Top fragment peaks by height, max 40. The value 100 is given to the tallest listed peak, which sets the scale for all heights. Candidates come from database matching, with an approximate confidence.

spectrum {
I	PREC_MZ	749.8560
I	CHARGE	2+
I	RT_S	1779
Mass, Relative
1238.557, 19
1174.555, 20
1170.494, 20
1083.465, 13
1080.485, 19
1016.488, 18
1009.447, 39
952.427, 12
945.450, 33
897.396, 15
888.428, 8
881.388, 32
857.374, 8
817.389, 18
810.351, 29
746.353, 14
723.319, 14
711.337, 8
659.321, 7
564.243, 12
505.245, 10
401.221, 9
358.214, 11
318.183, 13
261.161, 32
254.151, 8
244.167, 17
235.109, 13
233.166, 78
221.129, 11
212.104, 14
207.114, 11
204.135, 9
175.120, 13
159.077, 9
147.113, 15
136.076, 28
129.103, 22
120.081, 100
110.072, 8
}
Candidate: FLGTAGAASSMM[+15.9949]NPK, probability 0.95
Elemental formula: C63H103N17O21S2; Intensity explained: 77%; Stretches of unproven order: F1-L2, S10-M11
Peak annotations:
120.081: Imm-F
233.166: a2
1009.447: y10
945.450: y10-CH4SO
261.161: b2
881.388: y8
810.351: y7
129.103: y1-H2O
1174.555: y13-CH4SO
1238.557: y13
1080.485: y11
1016.488: y11-CH4SO
817.389: y8-CH4SO
244.167: y2
147.113: y1
723.319: y6
746.353: y7-CH4SO
212.104: NP internal
318.183: b3
952.427: y9
358.214: y3
505.245: y4
401.221: b4-H2O
159.077: GT internal
888.428: y9-CH4SO
659.321: y6-CH4SO

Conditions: The sample was digested using trypsin. The fragmentation method was HCD.